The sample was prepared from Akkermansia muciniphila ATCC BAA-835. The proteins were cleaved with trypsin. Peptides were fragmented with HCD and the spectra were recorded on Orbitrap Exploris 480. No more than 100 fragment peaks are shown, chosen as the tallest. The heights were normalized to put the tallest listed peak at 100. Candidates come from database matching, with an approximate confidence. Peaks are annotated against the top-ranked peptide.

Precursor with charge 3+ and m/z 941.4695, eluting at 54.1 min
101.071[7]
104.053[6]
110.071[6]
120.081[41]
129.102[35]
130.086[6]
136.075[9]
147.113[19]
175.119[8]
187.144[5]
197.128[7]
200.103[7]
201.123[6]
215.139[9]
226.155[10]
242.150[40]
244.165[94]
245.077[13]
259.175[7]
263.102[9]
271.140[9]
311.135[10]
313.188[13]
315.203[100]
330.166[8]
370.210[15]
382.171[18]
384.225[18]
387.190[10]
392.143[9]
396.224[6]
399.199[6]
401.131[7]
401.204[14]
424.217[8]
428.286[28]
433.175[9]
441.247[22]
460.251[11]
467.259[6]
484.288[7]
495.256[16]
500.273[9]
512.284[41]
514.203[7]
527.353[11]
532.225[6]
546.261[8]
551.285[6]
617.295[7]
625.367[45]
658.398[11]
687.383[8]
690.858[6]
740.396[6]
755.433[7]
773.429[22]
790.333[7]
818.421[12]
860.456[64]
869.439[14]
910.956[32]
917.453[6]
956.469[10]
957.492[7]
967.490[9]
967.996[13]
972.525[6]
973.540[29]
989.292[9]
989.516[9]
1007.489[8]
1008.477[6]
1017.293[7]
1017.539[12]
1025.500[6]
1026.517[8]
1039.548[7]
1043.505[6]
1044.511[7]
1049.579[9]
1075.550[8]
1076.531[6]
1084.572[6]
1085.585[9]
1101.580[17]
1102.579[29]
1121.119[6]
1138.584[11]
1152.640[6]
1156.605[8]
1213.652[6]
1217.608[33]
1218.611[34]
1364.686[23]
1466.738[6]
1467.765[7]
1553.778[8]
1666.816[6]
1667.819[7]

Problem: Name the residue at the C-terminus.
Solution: Lysine (K).

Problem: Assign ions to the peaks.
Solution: 147.113 is y1 +K, 244.165 is y2 +P, 315.203 is y3 +A, 428.286 is y4 +I, 527.353 is y5 +V, 658.398 is y6 +M, 773.429 is y7 +D, 860.456 is y8 +S, 973.540 is y9 +L, 1102.579 is y10 +E, 1217.608 is y11 +D, 1364.686 is y12 +F, 1666.816 is y15 +NST, 242.150 is b3 +GAL, 370.210 is b4 +Q, 441.247 is b5 +A, 512.284 is b6 +A, 625.367 is b7 +I, 740.396 is b8 +D, 869.439 is b9 +E, 956.469 is b10 +S, 1043.505 is b11 +S, 129.102 is y1-H2O, 130.086 is y1-NH3, 226.155 is y2-H2O, 1084.572 is y10-H2O, 424.217 is b5-NH3, 495.256 is b6-NH3, 1025.500 is b11-H2O, 1138.584 is b12-H2O, 101.071 is a2, 484.288 is a6, 200.103 is QA internal, 201.123 is SI internal, 245.077 is DE internal, 263.102 is FD internal, 271.140 is QAA internal, 313.188 is ALQ internal, 330.166 is ELS internal, 384.225 is ALQA internal, 392.143 is FDE internal, 433.175 is SDMV internal, 104.053 is imm(M), 120.081 is imm(F), 1044.511 is b11 13C, 1218.611 is y11 13C, 1667.819 is y15 13C

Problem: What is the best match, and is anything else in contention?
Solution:
#1 GALQAAIDESSINSTFDELSDMVIAPK: 0.99